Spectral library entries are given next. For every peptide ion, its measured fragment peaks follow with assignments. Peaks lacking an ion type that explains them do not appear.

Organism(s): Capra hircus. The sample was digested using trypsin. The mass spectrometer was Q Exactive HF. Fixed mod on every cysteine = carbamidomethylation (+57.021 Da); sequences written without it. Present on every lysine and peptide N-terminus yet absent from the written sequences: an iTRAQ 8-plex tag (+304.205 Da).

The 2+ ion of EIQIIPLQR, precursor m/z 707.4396
101.071 21 immonium Q
112.087 8 immonium R-NH3
158.093 8 y1-NH3
175.119 92 y1
183.150 17 internal-IP-CO
211.145 14 internal-IP
242.150 23 internal-IQ
286.153 25 y2-NH3
339.204 17 internal-PLQ
399.235 7 y3-NH3
406.259 13 a1
434.252 100 b1
496.287 50 y4-NH3
513.315 67 y4
519.339 12 a2
547.333 34 b2
626.394 26 y5
647.406 14 a3
675.393 78 b3
739.483 26 y6
760.486 8 a4
788.478 32 b4
850.528 10 y7-NH3
867.541 43 y7
901.559 11 b5
980.624 53 y8
Conf.: confident

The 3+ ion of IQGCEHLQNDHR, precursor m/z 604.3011
101.071 7 immonium Q
102.055 5 immonium E
110.071 100 immonium H
112.087 3 immonium R-NH3
133.044 7 immonium C(cam)
157.110 3 y1-H2O
158.093 4 y1-NH3
175.119 37 y1
218.060 3 internal-GC
223.156 3 internal-HL-CO
242.151 3 internal-LQ
249.099 3 internal-EH-H2O
251.151 4 internal-HL
267.110 3 internal-EH
294.167 7 y2-H2O
295.151 6 y2-NH3
312.178 86 y2
390.300 4 a1
418.293 28 b1
484.161 2 internal-GCEH
515.256 9 b6++
524.222 3 y4-NH3
541.249 5 y4
546.350 10 b2
651.292 3 y5-H2O
652.281 4 y5-NH3
669.306 12 y5
697.307 3 y11++
763.407 9 b4
764.382 2 y6-H2O
782.390 17 y6
864.459 8 a5
892.447 20 b5
919.458 7 y7
1029.498 2 b6
Conf.: confident

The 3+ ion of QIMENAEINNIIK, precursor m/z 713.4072
102.055 29 immonium E
104.053 16 immonium M
158.093 6 internal-NA-CO
186.087 6 internal-NA
200.140 8 internal-IN-CO
201.087 9 internal-AE
226.083 8 internal-EN-H2O
228.133 17 internal-IN
229.094 20 internal-NN
244.093 8 internal-EN
305.208 22 whole tag
315.130 10 internal-ENA
405.274 8 a1
433.267 100 b1
451.314 94 y1
518.356 13 a2
546.352 74 b2
564.399 98 y2
806.433 38 b4
892.483 8 a5
905.570 7 y5
920.475 47 b5
963.516 8 a6
991.511 34 b6
1092.560 8 a7
1103.534 9 b7-NH3
1120.558 67 b7
Conf.: confident

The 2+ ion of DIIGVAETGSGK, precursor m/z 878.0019
157.098 3 internal-GV
305.209 6 whole tag
420.235 100 b1
451.316 8 y1
505.325 9 a2
508.336 6 y2
533.320 34 b2
595.365 4 y3
618.410 7 a3
646.402 17 b3
652.391 6 y4
703.423 25 b4
753.438 8 y5
774.495 5 a5
802.494 13 b5
873.532 8 b6
882.479 3 y6
953.522 8 y7
1002.572 5 b7
1109.612 10 y9
1222.687 5 y10
1335.770 3 y11
Conf.: confident

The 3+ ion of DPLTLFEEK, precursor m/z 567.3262
102.055 7 immonium E
183.150 2 internal-PL-CO
187.145 4 internal-LT-CO
211.144 2 internal-PL
215.139 4 internal-LT
249.124 8 internal-FE-CO
277.119 4 internal-FE
305.209 6 whole tag
420.235 100 b1
451.315 21 y1
517.290 22 b2
562.345 5 y2-H2O
580.355 14 y2
602.373 4 a3
630.373 17 b3
691.388 5 y3-H2O
703.427 2 a4
709.399 10 y3
713.409 28 b4-H2O
731.423 10 b4
826.487 3 b5-H2O
844.504 4 b5
856.465 5 y4
Conf.: confident

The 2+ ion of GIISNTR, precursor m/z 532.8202
112.087 22 immonium R-NH3
158.092 29 y1-NH3
175.119 100 y1
259.140 30 y2-NH3
276.168 17 y2
362.229 85 b1
373.183 14 y3-NH3
447.320 35 a2
460.214 17 y4-NH3
475.314 83 b2
477.240 27 y4
588.396 24 b3
590.326 42 y5
657.415 11 b4-H2O
703.410 17 y6
789.472 13 b5
Conf.: fairly confident